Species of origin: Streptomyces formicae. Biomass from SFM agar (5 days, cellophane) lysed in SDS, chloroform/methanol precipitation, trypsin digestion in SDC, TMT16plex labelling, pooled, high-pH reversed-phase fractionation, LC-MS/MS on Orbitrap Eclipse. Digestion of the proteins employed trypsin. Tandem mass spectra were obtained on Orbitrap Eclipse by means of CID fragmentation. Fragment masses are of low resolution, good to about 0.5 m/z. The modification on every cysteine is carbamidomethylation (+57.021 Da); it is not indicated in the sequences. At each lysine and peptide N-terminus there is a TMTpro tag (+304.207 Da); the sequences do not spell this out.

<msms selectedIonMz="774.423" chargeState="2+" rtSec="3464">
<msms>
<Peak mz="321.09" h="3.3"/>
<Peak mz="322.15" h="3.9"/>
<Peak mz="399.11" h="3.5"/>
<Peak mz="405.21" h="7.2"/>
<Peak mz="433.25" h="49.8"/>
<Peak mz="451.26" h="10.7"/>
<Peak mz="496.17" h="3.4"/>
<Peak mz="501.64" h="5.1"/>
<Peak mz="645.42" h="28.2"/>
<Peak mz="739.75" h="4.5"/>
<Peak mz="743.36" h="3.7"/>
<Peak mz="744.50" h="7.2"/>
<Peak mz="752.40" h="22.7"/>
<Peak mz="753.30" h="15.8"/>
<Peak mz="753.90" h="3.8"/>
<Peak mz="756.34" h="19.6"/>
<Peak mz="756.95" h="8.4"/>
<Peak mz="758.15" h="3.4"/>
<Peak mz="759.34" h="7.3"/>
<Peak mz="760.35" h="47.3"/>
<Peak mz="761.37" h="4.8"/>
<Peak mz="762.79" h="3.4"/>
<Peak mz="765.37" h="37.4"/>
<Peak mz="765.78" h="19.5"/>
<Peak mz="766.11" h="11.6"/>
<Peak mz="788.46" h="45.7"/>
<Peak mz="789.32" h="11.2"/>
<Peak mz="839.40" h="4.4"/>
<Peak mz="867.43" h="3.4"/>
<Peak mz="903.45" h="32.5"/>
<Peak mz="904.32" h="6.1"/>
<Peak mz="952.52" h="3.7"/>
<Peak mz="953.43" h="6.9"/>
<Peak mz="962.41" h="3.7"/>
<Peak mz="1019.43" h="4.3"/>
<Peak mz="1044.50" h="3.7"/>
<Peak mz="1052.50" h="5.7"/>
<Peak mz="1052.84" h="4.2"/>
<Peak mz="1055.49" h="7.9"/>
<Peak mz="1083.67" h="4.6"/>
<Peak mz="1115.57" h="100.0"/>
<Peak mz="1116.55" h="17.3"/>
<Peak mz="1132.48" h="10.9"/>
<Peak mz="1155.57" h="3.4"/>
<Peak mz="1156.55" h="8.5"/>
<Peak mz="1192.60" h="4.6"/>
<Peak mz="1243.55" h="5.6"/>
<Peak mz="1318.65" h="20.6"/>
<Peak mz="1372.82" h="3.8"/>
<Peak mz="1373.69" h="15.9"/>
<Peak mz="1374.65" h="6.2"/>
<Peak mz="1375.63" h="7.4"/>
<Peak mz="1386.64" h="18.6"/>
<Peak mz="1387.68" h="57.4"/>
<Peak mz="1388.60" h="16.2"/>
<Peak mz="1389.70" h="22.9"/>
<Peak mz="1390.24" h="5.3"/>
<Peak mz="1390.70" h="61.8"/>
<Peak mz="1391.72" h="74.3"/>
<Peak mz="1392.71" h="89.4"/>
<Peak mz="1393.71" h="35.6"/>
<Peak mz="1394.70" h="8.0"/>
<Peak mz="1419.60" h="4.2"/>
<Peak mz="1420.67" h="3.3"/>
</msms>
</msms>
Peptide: QPDDTTGILGAR
Conf.: 0.99
Chemical formula: C59[13C]7H111N17[15N]2O23
Monoisotopic mass: 1546.8276 Da
Share of listed intensity explained: 40%
Bond coverage: 7 of 11
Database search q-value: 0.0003
Organism: Streptomyces formicae
Labelled peaks: 1115.57 is y11 | 433.25 is b1 | 760.35 is b4 | 788.46 is y8 | 765.37 is precursor-H2O++ | 903.45 is y9 | 645.42 is b3 | 1116.55 is y11 iso1 | 1373.69 is b11 | 789.32 is y8 iso1 | 1132.48 is b8 | 405.21 is a1 | 1374.65 is b11 iso1 | 904.32 is y9 iso1 | 761.37 is b4 iso1 | 1019.43 is b7 | 743.36 is b4-NH3 | 962.41 is b6